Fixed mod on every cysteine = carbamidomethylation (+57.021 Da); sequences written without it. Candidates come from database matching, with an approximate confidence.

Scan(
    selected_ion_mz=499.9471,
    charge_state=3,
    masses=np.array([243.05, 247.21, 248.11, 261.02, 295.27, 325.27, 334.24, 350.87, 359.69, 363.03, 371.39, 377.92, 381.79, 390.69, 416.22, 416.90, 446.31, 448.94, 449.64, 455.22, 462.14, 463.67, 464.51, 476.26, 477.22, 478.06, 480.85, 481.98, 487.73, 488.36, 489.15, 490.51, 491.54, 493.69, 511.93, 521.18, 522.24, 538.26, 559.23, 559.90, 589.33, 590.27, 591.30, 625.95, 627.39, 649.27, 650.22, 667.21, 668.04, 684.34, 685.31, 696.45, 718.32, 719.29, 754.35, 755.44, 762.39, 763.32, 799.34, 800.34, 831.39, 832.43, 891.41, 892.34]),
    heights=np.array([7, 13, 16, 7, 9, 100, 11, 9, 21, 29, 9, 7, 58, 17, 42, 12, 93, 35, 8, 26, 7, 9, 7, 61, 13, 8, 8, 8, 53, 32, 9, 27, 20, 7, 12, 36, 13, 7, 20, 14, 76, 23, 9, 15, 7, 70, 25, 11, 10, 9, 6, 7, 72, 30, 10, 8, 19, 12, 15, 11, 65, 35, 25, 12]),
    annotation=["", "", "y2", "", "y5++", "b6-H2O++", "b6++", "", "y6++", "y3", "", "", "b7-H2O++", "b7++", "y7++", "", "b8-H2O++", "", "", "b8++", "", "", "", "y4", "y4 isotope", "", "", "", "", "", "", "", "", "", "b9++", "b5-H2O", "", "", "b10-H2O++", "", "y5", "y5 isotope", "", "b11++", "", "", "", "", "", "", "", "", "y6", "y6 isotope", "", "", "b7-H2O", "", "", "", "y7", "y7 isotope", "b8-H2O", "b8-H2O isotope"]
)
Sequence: EGRPVQIELIDTK
Probability: 99%
Modified residues: none
Precursor mass error: -0.3 ppm
Protein's organism: Ceratopteris richardii
Order taken from the database: E1-Q6, T12-K13

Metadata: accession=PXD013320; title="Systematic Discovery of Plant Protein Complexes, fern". Derived from Ceratopteris richardii. Recorded for this sample: run type: fraction series; material: frond extract; extract: native extract, size exclusion chromatography. Digestion protease: trypsin. Note that the instrument was Orbitrap Fusion. Expect fragment mass errors of up to 0.5 m/z.